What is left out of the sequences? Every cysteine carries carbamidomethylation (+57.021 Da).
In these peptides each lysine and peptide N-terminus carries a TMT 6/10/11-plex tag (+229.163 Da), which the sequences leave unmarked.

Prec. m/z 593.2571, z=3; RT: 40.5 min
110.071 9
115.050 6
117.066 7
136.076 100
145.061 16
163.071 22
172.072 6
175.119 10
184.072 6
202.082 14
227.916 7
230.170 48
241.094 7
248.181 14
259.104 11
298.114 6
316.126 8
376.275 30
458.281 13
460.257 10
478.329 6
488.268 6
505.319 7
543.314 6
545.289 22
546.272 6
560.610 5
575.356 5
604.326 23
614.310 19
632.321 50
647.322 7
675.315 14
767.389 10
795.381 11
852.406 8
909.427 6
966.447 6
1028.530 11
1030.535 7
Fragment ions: {"163.071": "y2 +SG", "488.268": "b4", "545.289": "b5 +G", "632.321": "b6 +S", "795.381": "b7 +Y", "852.406": "b8 +G", "909.427": "b9 +G", "966.447": "b10 +G", "145.061": "y2-H2O", "202.082": "y3-H2O", "259.104": "y4-H2O", "316.126": "y5-H2O", "614.310": "b6-H2O", "604.326": "a6", "767.389": "a7", "115.050": "int(GG)", "172.072": "int(GGG)", "136.076": "imm(Y)", "230.170": "intact tag"}
Interpretation: GGSGGSYGGGGSGGGYGGGSG (fairly confident)
Explained intensity: 67%
Bond coverage: 8 of 20
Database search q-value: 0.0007
Protein match: Keratin, type I cytoskeletal 9 (KRT9, P35527)
Protein positions: 491-511
Taxon: Homo sapiens
Precursor neutral mass: 1776.749 Da
Cleavage: one end was not made by the enzyme
Order taken from the database: G1-G4, G11-G19, S20-G21

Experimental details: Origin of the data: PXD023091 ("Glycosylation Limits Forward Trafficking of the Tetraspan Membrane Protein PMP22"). The sample material stems from Homo sapiens. The protein sample was treated with trypsin for digestion. Fragmentation method: HCD.